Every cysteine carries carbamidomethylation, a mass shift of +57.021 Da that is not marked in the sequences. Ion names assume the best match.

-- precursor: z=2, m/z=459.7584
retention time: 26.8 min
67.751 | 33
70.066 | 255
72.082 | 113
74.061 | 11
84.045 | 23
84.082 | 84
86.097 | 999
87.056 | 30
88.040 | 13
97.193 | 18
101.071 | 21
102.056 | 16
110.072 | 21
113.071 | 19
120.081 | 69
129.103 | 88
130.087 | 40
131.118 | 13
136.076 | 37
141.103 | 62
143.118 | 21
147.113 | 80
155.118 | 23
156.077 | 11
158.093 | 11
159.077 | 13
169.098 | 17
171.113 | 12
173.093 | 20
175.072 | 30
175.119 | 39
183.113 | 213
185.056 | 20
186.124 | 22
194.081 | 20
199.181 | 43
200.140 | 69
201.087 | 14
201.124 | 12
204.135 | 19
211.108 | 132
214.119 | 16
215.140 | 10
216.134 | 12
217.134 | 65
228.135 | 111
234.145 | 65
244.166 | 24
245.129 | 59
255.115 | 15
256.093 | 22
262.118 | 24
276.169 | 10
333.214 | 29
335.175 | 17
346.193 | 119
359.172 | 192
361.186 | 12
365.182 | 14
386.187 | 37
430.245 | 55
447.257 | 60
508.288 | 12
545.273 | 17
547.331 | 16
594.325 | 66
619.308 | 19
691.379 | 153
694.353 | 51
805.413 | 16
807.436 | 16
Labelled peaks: y1 (147.113); y2 (234.145); y3 (333.214); y4 (447.257); y5 (594.325); y6 (691.379); y6²⁺ (346.193); b2 (228.135); y1-H2O (129.103); y1-NH3 (130.087); y2-H2O (216.134); b2-NH3 (211.108); a2 (200.140); internal NV-CO (186.124); internal NV (214.119); internal PF-CO (217.134); internal PF (245.129); internal FN (262.118); internal NPF (359.172); internal FNV (361.186); internal PFNVS (545.273); immonium P (70.066); immonium V (72.082); immonium K-NH3 (84.082); immonium L/I (86.097); immonium N (87.056); immonium F (120.081)
ID: LNPFNVSK
Posterior probability: 99%
Next best: -
Mods: none | Formula: C42H67N11O12 | Mass error: +5.6 ppm | Bond coverage: 6 of 7 | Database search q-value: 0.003 | Precursor neutral mass: 917.502 Da | Residues the ladder does not order: L1-N2

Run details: Digest: trypsin. Acquisition was done on Q Exactive HF.